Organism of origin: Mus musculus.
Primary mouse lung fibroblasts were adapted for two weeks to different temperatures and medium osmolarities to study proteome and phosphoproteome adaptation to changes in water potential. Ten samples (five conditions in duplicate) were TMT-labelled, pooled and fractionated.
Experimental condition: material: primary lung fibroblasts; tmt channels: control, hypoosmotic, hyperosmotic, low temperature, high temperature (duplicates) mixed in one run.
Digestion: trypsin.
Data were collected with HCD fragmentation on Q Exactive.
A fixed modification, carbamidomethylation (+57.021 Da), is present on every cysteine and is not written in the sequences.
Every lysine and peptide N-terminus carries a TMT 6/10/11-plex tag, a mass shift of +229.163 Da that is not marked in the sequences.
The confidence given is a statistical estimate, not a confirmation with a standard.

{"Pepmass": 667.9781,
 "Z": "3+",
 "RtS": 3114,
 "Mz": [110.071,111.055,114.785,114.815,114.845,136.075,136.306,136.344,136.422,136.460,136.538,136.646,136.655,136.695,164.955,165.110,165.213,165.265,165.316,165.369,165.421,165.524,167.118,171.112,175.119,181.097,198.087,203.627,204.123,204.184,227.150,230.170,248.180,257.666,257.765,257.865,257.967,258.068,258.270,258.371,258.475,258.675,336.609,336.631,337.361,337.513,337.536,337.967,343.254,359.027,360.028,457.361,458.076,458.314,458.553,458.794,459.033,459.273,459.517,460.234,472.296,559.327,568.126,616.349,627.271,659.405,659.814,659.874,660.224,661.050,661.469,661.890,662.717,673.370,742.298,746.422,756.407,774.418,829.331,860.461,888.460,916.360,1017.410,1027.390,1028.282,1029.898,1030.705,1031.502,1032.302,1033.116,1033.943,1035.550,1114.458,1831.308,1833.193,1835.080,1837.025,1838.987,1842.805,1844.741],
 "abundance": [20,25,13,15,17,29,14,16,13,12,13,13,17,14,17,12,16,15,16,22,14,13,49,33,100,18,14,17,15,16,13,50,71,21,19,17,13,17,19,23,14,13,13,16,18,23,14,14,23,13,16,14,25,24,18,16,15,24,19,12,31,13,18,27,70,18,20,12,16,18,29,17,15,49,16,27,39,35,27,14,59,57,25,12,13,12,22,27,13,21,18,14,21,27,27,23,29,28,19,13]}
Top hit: LESGGTNPTSSDSYSDR
Reliability: firm
Other contenders: none
Molecular formula: C78[13C]4H129N22[15N]O35; Theoretical neutral mass: 2000.9126 Da; Precursor mass error: -0.1 ppm; Bonds covered: 13 of 16; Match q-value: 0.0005; From protein: Protein phosphatase 1 regulatory subunit 12B (Ppp1r12b, Q8BG95); Protein's organism: Mus musculus; Measured neutral mass: 2000.912 Da
Peak labels:
y1+ 175.119
y5+ 627.271
b7+ 888.460
y8+ 916.360
whole tag 230.170
b5+ 673.370
b6-H2O+ 756.407
b6+ 774.418
b2+ 472.296
immonium Y 136.075
a6+ 746.422
y7+ 829.331
b4+ 616.349
y9+ 1017.410
b1+ 343.254
y10+ 1114.458
y6+ 742.298
a7+ 860.461
b3+ 559.327